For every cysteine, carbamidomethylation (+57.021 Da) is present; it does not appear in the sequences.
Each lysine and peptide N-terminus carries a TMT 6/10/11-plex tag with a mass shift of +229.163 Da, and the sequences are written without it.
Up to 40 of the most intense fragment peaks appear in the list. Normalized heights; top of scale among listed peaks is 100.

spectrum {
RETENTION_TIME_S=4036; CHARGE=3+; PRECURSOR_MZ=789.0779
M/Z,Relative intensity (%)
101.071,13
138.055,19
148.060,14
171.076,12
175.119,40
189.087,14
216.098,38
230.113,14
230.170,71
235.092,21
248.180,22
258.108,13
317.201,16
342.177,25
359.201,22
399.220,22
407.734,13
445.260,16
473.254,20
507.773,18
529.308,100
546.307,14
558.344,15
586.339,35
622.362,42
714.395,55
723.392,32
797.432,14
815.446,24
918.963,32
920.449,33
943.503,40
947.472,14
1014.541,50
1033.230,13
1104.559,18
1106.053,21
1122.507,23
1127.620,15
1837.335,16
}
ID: SQTSTADSDLKEDGIPSR
Confidence: firm
Alternatives: none in contention
Modified residues: only the fixed ones
Error: -2.4 ppm
Matched intensity: 51%
From protein: MAP/microtubule affinity-regulating kinase 3 (Mark3, Q03141)
Taxon: Mus musculus
Order not shown by the fragments: S4-D7, S8-D9, L10-D13, P16-S17
Fragment annotation: 101.071 [Imm-Q], 171.076 [internal TS-H2O], 175.119 [y1], 189.087 [internal TS], 230.113 [internal QT], 230.170 [cleaved tag], 317.201 [b1], 342.177 [y3-NH3], 359.201 [y3], 445.260 [b2], 529.308 [y5], 546.307 [b3], 622.362 [y9^2], 723.392 [y11^2], 918.963 [b13^2], 920.449 [b7], 947.472 [b14^2], 1122.507 [b9]
Further peaks fit a co-eluting peptide: ENIQTQALNTSE (2+, m/z 788.90): 148.060 [y1], 235.092 [y2], 473.254 [b2], 586.339 [b3], 714.395 [b4], 815.446 [b5], 943.503 [b6], 1014.541 [b7], 1127.620 [b8]

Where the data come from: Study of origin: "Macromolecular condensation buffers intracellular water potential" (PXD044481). Sampled organism(s): Mus musculus. Lysis in urea, Lys-C/trypsin digestion, TMT10plex labelling, pooled, basic pH reverse-phase fractionation into 18 fractions, nanoLC-MS/MS on Q Exactive Plus, data-dependent acquisition. Experimental condition: material: primary lung fibroblasts; tmt channels: control, hypoosmotic, hyperosmotic, low temperature, high temperature (duplicates) mixed in one run. The proteins had been digested by trypsin. For these spectra the fragmentation method was HCD.